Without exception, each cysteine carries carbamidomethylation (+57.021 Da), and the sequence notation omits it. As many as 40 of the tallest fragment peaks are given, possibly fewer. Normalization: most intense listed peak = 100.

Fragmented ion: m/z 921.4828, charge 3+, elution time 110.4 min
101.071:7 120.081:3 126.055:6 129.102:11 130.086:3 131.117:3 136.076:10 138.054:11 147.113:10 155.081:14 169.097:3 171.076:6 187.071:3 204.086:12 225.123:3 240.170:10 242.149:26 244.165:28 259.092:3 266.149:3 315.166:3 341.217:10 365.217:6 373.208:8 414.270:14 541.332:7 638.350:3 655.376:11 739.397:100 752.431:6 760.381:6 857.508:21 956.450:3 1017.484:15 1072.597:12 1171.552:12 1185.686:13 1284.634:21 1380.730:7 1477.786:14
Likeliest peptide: DAASSTKVDAAPGIPPAVESIQDSPLPK isolated at M+1 [90%]
Modifications: none
Formula: C120H197N31O43
Cleavages seen: 9 of 27
From protein: Tubulin-specific chaperone C (TBCC, Q15814)
Species: Homo sapiens
Peak annotations:
101.071 7 imm. Q
120.081 3 ?
126.055 6 ?
129.102 11 y1-18
130.086 3 y1-17
131.117 3 ?
136.076 10 ?
138.054 11 ?
147.113 10 y1
155.081 14 int. PG
169.097 3 int. AP
171.076 6 ?
187.071 3 b2
204.086 12 ?
225.123 3 ?
240.170 10 ?
242.149 26 int. IQ
244.165 28 y2
259.092 3 ?
266.149 3 int. PPA
315.166 3 ?
341.217 10 ?
365.217 6 int. PGIP
373.208 8 ?
414.270 14 ?
541.332 7 y5
638.350 3 y6-18
655.376 11 ?
739.397 100 y14^2+
752.431 6 ?
760.381 6 b8
857.508 21 ?
956.450 3 ?
1017.484 15 b11
1072.597 12 ?
1171.552 12 b13
1185.686 13 ?
1284.634 21 b14
1380.730 7 y13
1477.786 14 y14

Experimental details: The sample comes from Homo sapiens. The sample: method: strong cation exchange fractionation; extract: strong cation exchange peptide fraction; fraction: SCX fraction 3. Enzyme used for proteolysis: trypsin. Fragmentation: HCD.